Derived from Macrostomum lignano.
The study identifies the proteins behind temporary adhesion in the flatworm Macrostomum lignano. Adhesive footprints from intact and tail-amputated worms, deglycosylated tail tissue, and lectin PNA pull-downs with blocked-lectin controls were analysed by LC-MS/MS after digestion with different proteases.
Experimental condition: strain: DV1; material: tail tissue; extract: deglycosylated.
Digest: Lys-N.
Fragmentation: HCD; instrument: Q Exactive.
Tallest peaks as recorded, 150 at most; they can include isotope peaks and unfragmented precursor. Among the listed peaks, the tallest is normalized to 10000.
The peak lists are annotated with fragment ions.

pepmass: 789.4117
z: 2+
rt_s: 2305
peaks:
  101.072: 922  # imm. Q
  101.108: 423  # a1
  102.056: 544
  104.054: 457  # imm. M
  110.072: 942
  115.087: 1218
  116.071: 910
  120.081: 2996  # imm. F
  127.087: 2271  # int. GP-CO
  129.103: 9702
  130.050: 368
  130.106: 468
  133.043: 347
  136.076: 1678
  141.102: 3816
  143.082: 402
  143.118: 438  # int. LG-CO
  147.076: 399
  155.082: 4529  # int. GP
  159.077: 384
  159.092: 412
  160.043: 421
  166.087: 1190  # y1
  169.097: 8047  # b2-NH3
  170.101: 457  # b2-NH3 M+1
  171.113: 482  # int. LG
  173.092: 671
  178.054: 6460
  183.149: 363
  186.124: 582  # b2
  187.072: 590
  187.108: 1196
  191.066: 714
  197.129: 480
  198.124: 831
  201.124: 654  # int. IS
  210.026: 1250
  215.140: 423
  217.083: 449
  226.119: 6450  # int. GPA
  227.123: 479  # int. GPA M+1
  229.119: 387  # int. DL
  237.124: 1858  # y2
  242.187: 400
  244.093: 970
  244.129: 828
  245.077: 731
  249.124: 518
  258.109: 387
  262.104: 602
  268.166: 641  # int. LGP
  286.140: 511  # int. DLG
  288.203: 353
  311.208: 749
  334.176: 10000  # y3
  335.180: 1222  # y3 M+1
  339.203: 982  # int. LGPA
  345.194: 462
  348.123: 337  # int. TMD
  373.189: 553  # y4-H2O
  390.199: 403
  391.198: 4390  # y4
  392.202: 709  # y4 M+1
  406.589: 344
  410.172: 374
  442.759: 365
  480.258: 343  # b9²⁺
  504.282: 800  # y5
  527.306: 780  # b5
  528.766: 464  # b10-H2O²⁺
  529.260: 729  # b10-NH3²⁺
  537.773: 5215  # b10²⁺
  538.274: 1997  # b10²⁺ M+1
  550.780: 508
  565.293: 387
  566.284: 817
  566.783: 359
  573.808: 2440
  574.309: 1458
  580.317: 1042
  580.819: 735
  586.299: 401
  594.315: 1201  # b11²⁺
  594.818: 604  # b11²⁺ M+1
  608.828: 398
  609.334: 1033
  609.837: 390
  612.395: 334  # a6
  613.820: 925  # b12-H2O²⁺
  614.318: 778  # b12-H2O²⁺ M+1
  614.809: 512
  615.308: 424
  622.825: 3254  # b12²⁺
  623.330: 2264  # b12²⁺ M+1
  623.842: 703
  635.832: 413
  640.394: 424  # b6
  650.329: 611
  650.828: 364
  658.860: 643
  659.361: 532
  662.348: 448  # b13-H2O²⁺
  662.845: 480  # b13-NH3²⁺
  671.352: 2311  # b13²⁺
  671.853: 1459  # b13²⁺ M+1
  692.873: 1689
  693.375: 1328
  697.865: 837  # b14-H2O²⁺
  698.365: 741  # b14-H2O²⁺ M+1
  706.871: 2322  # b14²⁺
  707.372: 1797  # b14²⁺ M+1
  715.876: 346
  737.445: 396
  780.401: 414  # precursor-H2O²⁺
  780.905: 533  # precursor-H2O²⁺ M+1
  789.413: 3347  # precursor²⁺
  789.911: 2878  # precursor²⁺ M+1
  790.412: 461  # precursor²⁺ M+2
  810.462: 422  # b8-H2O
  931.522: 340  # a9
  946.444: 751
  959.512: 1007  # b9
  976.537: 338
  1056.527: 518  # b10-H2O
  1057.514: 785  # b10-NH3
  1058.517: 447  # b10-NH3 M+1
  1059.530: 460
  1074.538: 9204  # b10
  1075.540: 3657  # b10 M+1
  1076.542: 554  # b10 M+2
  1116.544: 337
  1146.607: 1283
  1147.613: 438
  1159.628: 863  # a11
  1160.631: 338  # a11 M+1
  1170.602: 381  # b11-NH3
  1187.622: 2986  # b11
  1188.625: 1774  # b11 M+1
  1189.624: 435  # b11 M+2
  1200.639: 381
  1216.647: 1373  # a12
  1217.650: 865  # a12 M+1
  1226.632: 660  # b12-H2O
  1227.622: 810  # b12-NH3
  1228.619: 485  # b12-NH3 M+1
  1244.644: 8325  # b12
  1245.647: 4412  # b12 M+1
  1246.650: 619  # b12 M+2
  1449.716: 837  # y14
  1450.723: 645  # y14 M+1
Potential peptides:
  KGQGRISTMDLGPAF (confidence 99%)
Modified residues: none
Chemical formula: C68H112N20O21S
Calculated mass: 1576.8032 Da
Share of listed intensity explained: 67%
Order taken from the database: Q3-R5, S7-M9